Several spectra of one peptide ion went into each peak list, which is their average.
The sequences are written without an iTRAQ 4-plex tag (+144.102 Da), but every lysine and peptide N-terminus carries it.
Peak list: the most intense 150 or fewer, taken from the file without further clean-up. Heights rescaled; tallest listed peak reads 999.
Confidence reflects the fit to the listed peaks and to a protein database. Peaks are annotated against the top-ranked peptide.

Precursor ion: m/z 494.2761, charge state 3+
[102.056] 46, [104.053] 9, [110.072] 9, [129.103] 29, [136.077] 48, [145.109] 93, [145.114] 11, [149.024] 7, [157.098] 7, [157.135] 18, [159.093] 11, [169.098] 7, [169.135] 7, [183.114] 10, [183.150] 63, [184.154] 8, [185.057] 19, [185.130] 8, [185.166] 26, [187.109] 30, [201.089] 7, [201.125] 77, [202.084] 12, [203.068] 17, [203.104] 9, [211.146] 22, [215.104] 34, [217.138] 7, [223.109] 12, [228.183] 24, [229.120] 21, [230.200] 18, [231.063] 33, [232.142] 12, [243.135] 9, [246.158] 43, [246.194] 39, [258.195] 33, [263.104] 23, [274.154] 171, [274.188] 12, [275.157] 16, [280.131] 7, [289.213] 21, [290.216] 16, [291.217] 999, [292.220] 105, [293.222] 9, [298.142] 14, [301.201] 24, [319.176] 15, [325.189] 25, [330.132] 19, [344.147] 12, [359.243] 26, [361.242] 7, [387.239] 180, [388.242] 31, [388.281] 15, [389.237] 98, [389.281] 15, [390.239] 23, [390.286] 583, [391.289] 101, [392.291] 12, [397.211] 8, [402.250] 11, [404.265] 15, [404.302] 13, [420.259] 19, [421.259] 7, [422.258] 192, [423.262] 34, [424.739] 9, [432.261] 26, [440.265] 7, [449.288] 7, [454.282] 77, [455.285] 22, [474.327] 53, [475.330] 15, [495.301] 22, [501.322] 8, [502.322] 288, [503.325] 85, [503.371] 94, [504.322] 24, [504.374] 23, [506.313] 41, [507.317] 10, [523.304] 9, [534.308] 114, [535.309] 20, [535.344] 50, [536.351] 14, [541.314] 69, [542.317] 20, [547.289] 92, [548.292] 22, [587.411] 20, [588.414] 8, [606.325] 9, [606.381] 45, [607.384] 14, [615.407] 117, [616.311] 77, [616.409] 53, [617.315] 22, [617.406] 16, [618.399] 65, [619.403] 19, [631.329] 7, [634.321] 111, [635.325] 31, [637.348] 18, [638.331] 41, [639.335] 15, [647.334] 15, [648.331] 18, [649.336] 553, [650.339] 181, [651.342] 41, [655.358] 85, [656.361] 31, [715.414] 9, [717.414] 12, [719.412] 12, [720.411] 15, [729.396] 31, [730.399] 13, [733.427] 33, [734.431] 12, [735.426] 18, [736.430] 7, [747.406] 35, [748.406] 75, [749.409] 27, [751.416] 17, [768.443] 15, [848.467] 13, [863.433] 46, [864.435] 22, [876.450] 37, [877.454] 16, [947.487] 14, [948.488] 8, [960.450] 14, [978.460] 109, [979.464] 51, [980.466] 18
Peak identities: 291.217 [y1 +K] | 390.286 [y2 +V] | 503.371 [y3 +L] | 618.399 [y4 +D] | 733.427 [y5 +D] | 274.154 [b1 +E] | 387.239 [b2 +I] | 534.308 [b3 +F] | 649.336 [b4 +D] | 748.406 [b5 +V] | 863.433 [b6 +D] | 978.460 [b7 +D] | 274.188 [y1-NH3] | 715.414 [y5-H2O] | 631.329 [b4-H2O] | 960.450 [b7-H2O] | 246.158 [a1] | 359.243 [a2] | 506.313 [a3] | 720.411 [a5] | 187.109 [int. DV-CO] | 201.125 [int. DL-CO] | 203.068 [int. DD-CO] | 215.104 [int. DV] | 229.120 [int. DL] | 231.063 [int. DD] | 263.104 [int. FD] | 330.132 [int. DVD] | 344.147 [int. DDL] | 102.056 [imm. E] | 145.109 [cleaved tag] | 275.157 [b1 13C] | 292.220 [y1 13C] | 293.222 [y1 13C2] | 388.242 [b2 13C] | 391.289 [y2 13C] | 392.291 [y2 13C2] | 504.374 [y3 13C] | 507.317 [a3 13C] | 535.309 [b3 13C] | 619.403 [y4 13C] | 650.339 [b4 13C] | 651.342 [b4 13C2] | 734.431 [y5 13C] | 749.409 [b5 13C] | 864.435 [b6 13C] | 979.464 [b7 13C] | 980.466 [b7 13C2]
Proposed peptides:
- EIFDVDDLVK: 0.99
Modified residues: only the fixed ones | Chemical formula: C62[13C]6H109N13[15N]2O21 | Calculated mass: 1479.8064 Da | Order not fixed by the main ion series: none

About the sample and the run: The sample was sourced from Plasmodium falciparum. Fragmentation | HCD.